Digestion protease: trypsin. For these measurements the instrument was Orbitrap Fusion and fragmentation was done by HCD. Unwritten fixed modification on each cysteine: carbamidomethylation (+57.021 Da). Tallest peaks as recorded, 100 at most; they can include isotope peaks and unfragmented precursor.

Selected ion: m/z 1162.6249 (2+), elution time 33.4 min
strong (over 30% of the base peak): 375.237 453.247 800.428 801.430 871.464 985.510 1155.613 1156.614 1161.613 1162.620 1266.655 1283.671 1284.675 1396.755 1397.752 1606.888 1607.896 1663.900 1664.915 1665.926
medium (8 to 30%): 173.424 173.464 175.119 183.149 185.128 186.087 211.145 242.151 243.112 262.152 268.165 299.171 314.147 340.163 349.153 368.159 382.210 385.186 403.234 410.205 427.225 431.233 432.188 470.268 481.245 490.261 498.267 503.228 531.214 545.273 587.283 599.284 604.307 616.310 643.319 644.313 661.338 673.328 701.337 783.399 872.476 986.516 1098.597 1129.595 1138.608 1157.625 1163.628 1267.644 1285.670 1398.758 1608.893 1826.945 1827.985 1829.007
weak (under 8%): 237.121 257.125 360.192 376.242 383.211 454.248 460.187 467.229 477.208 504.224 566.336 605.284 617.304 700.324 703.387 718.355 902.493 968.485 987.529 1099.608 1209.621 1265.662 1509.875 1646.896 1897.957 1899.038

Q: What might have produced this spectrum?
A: LAGANAYGPIIQGLNAPVNDLSR 0.99

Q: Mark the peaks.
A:
| m/z | ion |
|---|---|
| 175.119 | y(1) |
| 262.152 | y(2) |
| 375.237 | y(3) |
| 490.261 | y(4) |
| 604.307 | y(5) |
| 800.428 | y(7) |
| 871.464 | y(8) |
| 985.510 | y(9) |
| 1098.597 | y(10) |
| 1155.613 | y(11) |
| 1283.671 | y(12) |
| 1396.755 | y(13) |
| 1606.888 | y(15) |
| 1663.900 | y(16) |
| 185.128 | b(2) |
| 242.151 | b(3) |
| 427.225 | b(5) |
| 498.267 | b(6) |
| 661.338 | b(7) |
| 718.355 | b(8) |
| 587.283 | y(5)-NH3 |
| 783.399 | y(7)-NH3 |
| 968.485 | y(9)-NH3 |
| 1265.662 | y(12)-H2O |
| 1266.655 | y(12)-NH3 |
| 1646.896 | y(16)-NH3 |
| 410.205 | b(5)-NH3 |
| 481.245 | b(6)-NH3 |
| 643.319 | b(7)-H2O |
| 644.313 | b(7)-NH3 |
| 701.337 | b(8)-NH3 |
| 1209.621 | b(13)-NH3 |
| 1162.620 | precursor²⁺ |
| 183.149 | int PI-CO |
| 186.087 | int AN |
| 211.145 | int PI |
| 257.125 | int ANA |
| 268.165 | int GPI |
| 299.171 | int IQG |
| 314.147 | int AGAN |
| 349.153 | int NAY |
| 382.210 | int NAPV |
| 431.233 | int YGPI |
| 376.242 | y(3) M+1 |
| 383.211 | int NAPV M+1 |
| 801.430 | y(7) M+1 |
| 986.516 | y(9) M+1 |
| 1099.608 | y(10) M+1 |
| 1156.614 | y(11) M+1 |
| 1157.625 | y(11) M+2 |
| 1284.675 | y(12) M+1 |
| 1285.670 | y(12) M+2 |
| 1397.752 | y(13) M+1 |
| 1398.758 | y(13) M+2 |
| 1607.896 | y(15) M+1 |
| 1608.893 | y(15) M+2 |
| 1664.915 | y(16) M+1 |
| 1665.926 | y(16) M+2 |

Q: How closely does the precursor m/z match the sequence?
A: The error is +2.9 ppm relative to the theoretical m/z of 1162.6215.

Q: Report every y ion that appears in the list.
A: y1, y2, y3, y4, y5, y7, y8, y9, y10, y11, y12, y13, y15 and y16.